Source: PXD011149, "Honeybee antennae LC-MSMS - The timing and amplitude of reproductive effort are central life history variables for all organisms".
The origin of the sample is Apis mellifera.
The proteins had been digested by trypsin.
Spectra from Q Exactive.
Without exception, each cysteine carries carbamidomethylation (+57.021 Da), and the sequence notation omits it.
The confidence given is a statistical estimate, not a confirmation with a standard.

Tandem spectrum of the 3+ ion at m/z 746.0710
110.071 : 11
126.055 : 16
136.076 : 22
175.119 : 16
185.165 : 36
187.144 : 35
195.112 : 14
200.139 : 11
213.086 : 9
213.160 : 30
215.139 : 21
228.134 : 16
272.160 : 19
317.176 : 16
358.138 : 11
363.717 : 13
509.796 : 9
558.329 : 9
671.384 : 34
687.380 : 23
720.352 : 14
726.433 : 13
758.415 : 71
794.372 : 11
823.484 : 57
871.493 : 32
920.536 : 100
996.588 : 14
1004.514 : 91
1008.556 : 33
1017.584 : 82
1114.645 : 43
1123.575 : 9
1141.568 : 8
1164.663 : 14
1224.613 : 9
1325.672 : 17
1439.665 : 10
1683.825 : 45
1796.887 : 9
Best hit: VLLNLGDSVTTDHISPAGSIAR, probability 0.99
Chemical formula: C96H162N28O33; Theoretical neutral mass: 2235.1859 Da; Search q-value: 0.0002; Organism: Apis mellifera; Observed mass: 2235.191 Da; Residues the ladder does not order: V1-L2, L3-N4, G6-V9, P16-A21
Labelled peaks: 758.415 [y8], 1683.825 [y17], 185.165 [a2], 671.384 [y7], 1008.556 [y10], 871.493 [y9], 213.160 [b2], 1325.672 [y13], 175.119 [y1], 110.071 [immonium H], 1224.613 [y12], 1796.887 [y18], 1123.575 [y11]
Another precursor seems to contribute: TLGIWNNPNSHPLFAESNAR, charge 3, m/z 746.71; its peaks: 215.139 [b2], 272.160 [b3], 794.372 [y7], 1004.514 [y9], 1141.568 [y10]